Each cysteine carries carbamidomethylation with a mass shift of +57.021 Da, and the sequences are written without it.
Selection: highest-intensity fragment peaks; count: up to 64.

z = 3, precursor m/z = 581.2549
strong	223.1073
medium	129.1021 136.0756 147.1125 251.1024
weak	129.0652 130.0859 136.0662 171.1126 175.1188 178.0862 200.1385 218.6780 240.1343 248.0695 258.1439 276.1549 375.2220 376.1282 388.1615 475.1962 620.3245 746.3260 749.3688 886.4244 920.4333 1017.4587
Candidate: SYSCQVMHEGSTVEK
Confidence: 99%
Other possibilities: none close
Modified residues: only the fixed ones; Chemical formula: C71H112N20O27S2; Backbone bonds with an ion: 8 of 14; Protein match: Immunoglobulin lambda-like polypeptide 1 (IGLL1, P15814); Location: 191-205; Protein's organism: Homo sapiens; Neutral mass: 1740.743 Da; Residues the ladder does not order: S1-Y2, S3-V6, G10-T12
Assignments: 129.1021 (y1-H2O), 130.0859 (y1-NH3), 136.0756 (Y immonium), 147.1125 (y1), 223.1073 (a2), 248.0695 (internal SC), 251.1024 (b2), 258.1439 (y2-H2O), 276.1549 (y2), 375.2220 (y3), 376.1282 (internal SCQ), 388.1615 (internal CQV), 475.1962 (internal SCQV), 620.3245 (y6), 746.3260 (y13++), 749.3688 (y7), 886.4244 (y8), 1017.4587 (y9)

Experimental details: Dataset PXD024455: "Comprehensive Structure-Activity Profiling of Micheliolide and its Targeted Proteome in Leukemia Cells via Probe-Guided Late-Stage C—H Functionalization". Material from Homo sapiens was analysed. Peptides were produced with trypsin as the protease. The instrument in this experiment was Q Exactive Plus; ions were fragmented by HCD.